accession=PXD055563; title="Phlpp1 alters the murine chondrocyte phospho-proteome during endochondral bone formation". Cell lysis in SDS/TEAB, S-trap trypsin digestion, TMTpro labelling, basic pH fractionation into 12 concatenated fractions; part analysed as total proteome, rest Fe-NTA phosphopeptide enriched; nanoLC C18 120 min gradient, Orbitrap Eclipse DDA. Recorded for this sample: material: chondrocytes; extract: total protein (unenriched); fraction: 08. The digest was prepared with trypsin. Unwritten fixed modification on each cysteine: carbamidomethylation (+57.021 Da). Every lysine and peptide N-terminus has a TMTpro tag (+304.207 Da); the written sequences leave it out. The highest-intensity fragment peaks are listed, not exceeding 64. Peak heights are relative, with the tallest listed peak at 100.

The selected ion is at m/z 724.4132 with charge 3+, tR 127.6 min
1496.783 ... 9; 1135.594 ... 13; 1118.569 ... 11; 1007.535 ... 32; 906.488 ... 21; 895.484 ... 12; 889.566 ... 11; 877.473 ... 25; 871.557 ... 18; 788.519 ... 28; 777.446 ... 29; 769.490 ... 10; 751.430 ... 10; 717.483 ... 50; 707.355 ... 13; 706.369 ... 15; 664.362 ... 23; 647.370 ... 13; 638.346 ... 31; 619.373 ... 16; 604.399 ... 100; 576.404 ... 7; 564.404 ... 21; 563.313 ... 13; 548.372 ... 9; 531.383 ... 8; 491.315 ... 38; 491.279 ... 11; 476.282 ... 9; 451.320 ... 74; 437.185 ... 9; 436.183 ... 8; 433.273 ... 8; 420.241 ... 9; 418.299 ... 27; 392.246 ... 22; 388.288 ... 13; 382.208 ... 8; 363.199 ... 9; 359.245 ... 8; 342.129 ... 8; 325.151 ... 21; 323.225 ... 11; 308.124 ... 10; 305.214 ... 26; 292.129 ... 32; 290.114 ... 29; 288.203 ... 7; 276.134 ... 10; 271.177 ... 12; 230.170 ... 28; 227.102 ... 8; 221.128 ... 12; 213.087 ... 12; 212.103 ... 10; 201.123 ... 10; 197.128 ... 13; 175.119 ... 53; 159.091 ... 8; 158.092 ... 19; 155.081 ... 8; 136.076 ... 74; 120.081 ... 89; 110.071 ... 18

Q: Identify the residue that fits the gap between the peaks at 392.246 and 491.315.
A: The separation is 99.069, consistent with valine (V) at residue mass 99.068.

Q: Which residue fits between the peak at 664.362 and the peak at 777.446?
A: The separation is 113.084, consistent with leucine or isoleucine (L/I) at residue mass 113.084.

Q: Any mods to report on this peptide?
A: No modifications to list.

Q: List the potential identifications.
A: SVLLATFQTELTSLSTR, firm

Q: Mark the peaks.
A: y1 at 175.119; y3 at 363.199; y4 at 476.282; y5 at 563.313; y6 at 664.362; y7 at 777.446; y8 at 906.488; y9 at 1007.535; y10 at 1135.594; b1 at 392.246; b2 at 491.315; b3 at 604.399; b4 at 717.483; b5 at 788.519; b6 at 889.566; y1-NH3 at 158.092; y10-NH3 at 1118.569; b6-H2O at 871.557; a3 at 576.404; int SL at 201.123; int FQ at 276.134; immonium F at 120.081; whole tag at 305.214

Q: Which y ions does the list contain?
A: y1, y3, y4, y5, y6, y7, y8, y9 and y10.

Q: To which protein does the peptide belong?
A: A-kinase anchor protein 9 (Akap9, Q70FJ1), residues 2932 to 2948.